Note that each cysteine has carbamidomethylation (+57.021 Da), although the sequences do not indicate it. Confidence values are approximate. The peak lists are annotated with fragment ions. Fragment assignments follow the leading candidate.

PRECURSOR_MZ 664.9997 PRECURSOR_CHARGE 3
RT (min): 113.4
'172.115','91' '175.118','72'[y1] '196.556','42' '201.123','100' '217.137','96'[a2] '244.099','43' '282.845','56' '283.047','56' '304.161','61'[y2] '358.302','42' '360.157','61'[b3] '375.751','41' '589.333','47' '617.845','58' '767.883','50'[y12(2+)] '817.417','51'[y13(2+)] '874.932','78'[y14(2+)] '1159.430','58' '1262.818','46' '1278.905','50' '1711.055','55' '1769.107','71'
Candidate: MIDVIAYSWRVPEEER (confidence 90%)
Elemental formula: C89H137N23O27S
Theoretical neutral mass: 1991.9775 Da
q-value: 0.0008
Protein match: Glutathione S-transferase rho (LOC115579343, A0A671U158)
Taxon: Sparus aurata
Observed mass: 1991.977 Da
Order not fixed by the main ion series: M1-I2, I5-E14

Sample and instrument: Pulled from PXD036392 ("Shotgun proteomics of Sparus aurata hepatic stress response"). The specimen is from Sparus aurata. Label-free shotgun proteomics of gilthead seabream liver to characterise the hepatic stress response. Three separate trials (overcrowding, repeated net handling with air exposure, and hypoxia) each compared a control group with a challenged group in triplicate tanks, with two fish sampled per tank. Sample conditions: material: liver; trial: overcrowding; time: 54 days. Digestion enzyme: trypsin. Acquired on Q Exactive.